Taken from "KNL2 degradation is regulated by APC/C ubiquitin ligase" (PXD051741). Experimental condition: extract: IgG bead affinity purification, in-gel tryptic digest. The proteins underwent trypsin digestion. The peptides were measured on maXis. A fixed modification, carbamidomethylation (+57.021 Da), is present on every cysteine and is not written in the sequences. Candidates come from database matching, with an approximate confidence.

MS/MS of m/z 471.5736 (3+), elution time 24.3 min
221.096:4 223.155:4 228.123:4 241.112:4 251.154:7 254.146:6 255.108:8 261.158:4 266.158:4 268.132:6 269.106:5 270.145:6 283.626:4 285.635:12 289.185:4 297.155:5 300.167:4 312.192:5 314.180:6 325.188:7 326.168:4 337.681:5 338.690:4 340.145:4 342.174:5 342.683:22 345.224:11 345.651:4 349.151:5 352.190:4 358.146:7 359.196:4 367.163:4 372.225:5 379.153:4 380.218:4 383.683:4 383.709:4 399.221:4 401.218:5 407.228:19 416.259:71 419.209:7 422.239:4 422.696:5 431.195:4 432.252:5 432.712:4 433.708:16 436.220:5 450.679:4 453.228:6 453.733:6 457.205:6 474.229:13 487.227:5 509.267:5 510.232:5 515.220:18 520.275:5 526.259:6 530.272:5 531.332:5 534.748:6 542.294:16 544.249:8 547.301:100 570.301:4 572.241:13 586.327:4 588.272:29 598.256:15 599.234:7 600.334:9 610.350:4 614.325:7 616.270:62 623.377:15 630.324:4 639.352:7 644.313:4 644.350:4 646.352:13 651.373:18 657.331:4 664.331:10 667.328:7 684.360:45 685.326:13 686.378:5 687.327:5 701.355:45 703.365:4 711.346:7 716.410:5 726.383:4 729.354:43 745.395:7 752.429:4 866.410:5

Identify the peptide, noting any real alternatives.
DRENTIHMAIGR (very strong, 99%)

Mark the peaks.
y3 at 345.224 | y4 at 416.259 | y5 at 547.301 | y6 at 684.360 | y6^2 at 342.683 | y7^2 at 399.221 | b4 at 515.220 | b5 at 616.270 | b6 at 729.354 | b7 at 866.410 | b7^2 at 433.708 | b9^2 at 534.748 | y5-17 at 530.272 | y6-17 at 667.328 | b2-17 at 255.108 | b5-18 at 598.256 | b6-18 at 711.346 | a4 at 487.227 | a5 at 588.272 | a6 at 701.355 | int(HM-28) at 241.112 | int(HM) at 269.106 | int(HMA) at 340.145 | int(IHMA) at 453.228

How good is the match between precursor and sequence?
Calculated m/z 471.5736 implies an error of 0.0 ppm.